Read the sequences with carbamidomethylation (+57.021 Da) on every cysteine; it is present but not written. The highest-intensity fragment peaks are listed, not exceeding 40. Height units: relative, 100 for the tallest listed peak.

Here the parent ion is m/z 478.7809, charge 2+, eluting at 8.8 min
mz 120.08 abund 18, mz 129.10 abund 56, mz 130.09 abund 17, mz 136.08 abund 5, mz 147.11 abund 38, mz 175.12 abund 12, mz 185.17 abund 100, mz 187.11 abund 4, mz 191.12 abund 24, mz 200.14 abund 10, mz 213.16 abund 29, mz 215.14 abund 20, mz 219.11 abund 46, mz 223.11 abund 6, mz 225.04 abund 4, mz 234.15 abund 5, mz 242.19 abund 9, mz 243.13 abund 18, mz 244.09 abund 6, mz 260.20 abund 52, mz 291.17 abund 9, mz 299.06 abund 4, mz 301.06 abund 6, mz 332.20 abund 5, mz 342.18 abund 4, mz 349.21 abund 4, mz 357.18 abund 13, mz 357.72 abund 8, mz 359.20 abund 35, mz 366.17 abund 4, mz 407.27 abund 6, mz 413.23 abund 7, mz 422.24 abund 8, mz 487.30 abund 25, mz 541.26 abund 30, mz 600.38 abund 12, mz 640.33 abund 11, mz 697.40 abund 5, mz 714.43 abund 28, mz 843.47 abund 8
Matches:
#1 IENIKPSR, probability 99%
PTMs: none; Chemical formula: C41H73N13O13; Theoretical neutral mass: 955.5451 Da; Precursor error: +2.3 ppm; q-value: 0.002; Measured neutral mass: 955.547 Da
Ions assigned:
mz 120.08 abund 18 <?>, mz 129.10 abund 56 <?>, mz 130.09 abund 17 <?>, mz 136.08 abund 5 <?>, mz 147.11 abund 38 <?>, mz 175.12 abund 12 <y1>, mz 185.17 abund 100 <?>, mz 187.11 abund 4 <?>, mz 191.12 abund 24 <?>, mz 200.14 abund 10 <?>, mz 213.16 abund 29 <?>, mz 215.14 abund 20 <a2>, mz 219.11 abund 46 <?>, mz 223.11 abund 6 <?>, mz 225.04 abund 4 <?>, mz 234.15 abund 5 <?>, mz 242.19 abund 9 <?>, mz 243.13 abund 18 <b2>, mz 244.09 abund 6 <?>, mz 260.20 abund 52 <?>, mz 291.17 abund 9 <b5-NH3++>, mz 299.06 abund 4 <?>, mz 301.06 abund 6 <?>, mz 332.20 abund 5 <?>, mz 342.18 abund 4 <y3-NH3>, mz 349.21 abund 4 <y6-NH3++>, mz 357.18 abund 13 <b3>, mz 357.72 abund 8 <y6++>, mz 359.20 abund 35 <y3>, mz 366.17 abund 4 <?>, mz 407.27 abund 6 <?>, mz 413.23 abund 7 <y7-H2O++>, mz 422.24 abund 8 <y7++>, mz 487.30 abund 25 <y4>, mz 541.26 abund 30 <?>, mz 600.38 abund 12 <y5>, mz 640.33 abund 11 <?>, mz 697.40 abund 5 <y6-NH3>, mz 714.43 abund 28 <y6>, mz 843.47 abund 8 <y7>

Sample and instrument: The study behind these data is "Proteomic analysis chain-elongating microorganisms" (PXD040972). The sample: organism: Clostridium kluyveri-dominated enrichment culture; material: cell pellet; medium: mineral medium. Digestion protease: trypsin. Instrument: Q Exactive, HCD.